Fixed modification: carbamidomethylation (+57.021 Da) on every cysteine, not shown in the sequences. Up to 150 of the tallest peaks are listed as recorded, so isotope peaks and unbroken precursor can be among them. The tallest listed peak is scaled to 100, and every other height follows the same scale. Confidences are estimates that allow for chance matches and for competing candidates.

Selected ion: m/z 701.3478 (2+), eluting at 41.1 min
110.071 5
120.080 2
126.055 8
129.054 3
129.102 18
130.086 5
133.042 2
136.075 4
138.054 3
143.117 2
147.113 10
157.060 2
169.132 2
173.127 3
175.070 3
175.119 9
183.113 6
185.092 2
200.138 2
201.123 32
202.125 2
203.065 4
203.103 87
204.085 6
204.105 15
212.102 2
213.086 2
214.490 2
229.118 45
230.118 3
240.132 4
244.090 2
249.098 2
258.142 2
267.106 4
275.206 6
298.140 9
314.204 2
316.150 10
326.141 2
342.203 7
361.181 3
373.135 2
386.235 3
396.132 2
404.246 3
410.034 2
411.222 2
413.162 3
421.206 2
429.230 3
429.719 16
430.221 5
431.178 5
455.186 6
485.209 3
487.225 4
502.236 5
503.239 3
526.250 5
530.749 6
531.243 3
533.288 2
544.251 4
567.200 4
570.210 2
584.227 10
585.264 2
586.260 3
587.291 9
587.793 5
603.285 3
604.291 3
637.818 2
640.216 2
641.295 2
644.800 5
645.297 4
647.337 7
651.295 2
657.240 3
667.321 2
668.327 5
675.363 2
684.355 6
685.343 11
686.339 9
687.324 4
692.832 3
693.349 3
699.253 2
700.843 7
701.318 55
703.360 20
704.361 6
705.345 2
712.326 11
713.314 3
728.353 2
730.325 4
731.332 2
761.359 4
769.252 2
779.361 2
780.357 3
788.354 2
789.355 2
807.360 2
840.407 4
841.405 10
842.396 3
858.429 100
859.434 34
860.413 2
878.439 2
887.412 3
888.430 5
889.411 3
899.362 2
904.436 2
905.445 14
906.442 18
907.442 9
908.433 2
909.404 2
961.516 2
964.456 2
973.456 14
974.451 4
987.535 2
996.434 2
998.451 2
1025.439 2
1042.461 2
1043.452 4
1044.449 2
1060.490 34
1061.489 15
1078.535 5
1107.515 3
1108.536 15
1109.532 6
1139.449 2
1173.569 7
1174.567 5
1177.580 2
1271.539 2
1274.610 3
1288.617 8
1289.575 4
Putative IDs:
- IDISDPNNEEKK	near certain
Mods: none | Elemental formula: C58H96N16O24 | Monoisotopic mass: 1400.6783 Da | Matched intensity: 51% | Bonds covered: 10 of 11 | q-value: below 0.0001 | From protein: Uncharacterized protein (DPMN_013181, A0A9D4N6X1) | Precursor neutral mass: 1400.681 Da | Order not shown by the fragments: P6-N7
Fragment matches: y1-H2O (129.102), y1-NH3 (130.086), y1 (147.113), int. SD-CO (175.070), int. DP-CO (185.092), a2 (201.123), a2 isotope (202.125), int. SD (203.065), int. PN (212.102), int. DP (213.086), b2 (229.118), int. EK-H2O (240.132), int. NE (244.090), int. EK (258.142), y2 (275.206), int. DIS-H2O (298.140), a3 (314.204), int. DIS (316.150), b3 (342.203), int. NEE (373.135), y3-H2O (386.235), y3 (404.246), b4-H2O (411.222), y7-NH3^2+ (421.206), b4 (429.230), y7^2+ (429.719), y7^2+ isotope (430.221), int. DISD (431.178), int. PNNE (455.186), y8^2+ (487.225), b5-H2O (526.250), y9^2+ (530.749), y4 (533.288), b5 (544.251), int. PNNEE (584.227), y10^2+ (587.291), y10^2+ isotope (587.793), y11^2+ (644.800), y11^2+ isotope (645.297), y5 (647.337), p-NH3^2+ (692.832), int. PNNEEK (712.326), y7-H2O (840.407), y7-NH3 (841.405), y7 (858.429), y7 isotope (859.434), y8 (973.456), y8 isotope (974.451), b9 (998.451), y9-H2O (1042.461), y9-NH3 (1043.452), y9-NH3 isotope (1044.449), y9 (1060.490), y9 isotope (1061.489), y10 (1173.569), y10 isotope (1174.567), y11 (1288.617)

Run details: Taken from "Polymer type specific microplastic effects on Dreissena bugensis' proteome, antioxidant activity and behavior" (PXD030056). Species of origin: Dreissena rostriformis bugensis. Conditions of this sample: material: digestive gland. The proteins were cleaved with trypsin. What were the spectra measured on? Q Exactive HF-X.